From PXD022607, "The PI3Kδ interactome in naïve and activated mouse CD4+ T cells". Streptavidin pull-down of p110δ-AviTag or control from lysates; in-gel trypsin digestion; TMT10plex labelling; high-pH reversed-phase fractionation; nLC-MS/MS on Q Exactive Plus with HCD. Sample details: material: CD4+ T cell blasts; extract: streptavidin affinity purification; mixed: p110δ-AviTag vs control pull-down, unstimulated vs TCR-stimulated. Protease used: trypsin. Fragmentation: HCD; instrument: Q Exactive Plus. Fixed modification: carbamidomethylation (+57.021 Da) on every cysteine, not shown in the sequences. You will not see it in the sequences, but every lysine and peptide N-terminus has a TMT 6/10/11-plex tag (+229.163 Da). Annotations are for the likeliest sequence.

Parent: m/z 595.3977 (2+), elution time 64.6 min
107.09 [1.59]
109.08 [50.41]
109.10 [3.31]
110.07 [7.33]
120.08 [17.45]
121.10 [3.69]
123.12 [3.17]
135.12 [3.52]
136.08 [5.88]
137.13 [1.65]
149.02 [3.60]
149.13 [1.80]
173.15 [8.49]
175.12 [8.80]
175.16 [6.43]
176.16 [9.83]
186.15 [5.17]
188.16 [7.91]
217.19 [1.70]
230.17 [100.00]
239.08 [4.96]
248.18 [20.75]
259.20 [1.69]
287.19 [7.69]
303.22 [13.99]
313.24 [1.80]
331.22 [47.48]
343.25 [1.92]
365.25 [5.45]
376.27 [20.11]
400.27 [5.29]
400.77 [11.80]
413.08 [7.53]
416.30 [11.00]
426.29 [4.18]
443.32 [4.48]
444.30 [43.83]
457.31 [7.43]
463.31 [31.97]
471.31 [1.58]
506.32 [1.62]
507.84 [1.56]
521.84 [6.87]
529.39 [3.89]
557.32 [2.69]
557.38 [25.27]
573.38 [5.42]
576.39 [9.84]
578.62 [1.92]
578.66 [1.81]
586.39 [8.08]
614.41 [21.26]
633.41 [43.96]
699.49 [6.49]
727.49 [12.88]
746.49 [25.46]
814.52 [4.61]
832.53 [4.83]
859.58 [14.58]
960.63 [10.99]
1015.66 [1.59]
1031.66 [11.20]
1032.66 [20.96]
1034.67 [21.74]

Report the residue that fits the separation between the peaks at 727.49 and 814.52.
The observed gap, 87.03, agrees with the residue mass of serine (S), 87.03.

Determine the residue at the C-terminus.
That is lysine (K).

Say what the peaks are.
230.17 is tag ion | 303.22 is a(1) | 331.22 is b(1) | 376.27 is y(1) | 416.30 is a(2) | 426.29 is b(2)-18 | 444.30 is b(2) | 463.31 is y(2) | 529.39 is a(3) | 557.38 is b(3) | 576.39 is y(3) | 586.39 is precursor-18^2 | 614.41 is b(4) | 633.41 is y(4) | 699.49 is a(5) | 727.49 is b(5) | 746.49 is y(5) | 814.52 is b(6) | 859.58 is y(6)

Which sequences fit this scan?
TLLGLSK
Probability correct: 99%
Not ruled out: none in contention

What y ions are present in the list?
y1, y2, y3, y4, y5 and y6.

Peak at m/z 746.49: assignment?
The ion y(5) gives the peak at m/z 746.49; it corresponds to the last 5 residues (LGLSK), charge 1+.

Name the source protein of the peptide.
Nuclear pore complex protein Nup133 (Nup133, Q8R0G9), residues 968 to 974.

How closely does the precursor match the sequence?
The m/z calculates to 595.3997, so the error is -3.3 ppm.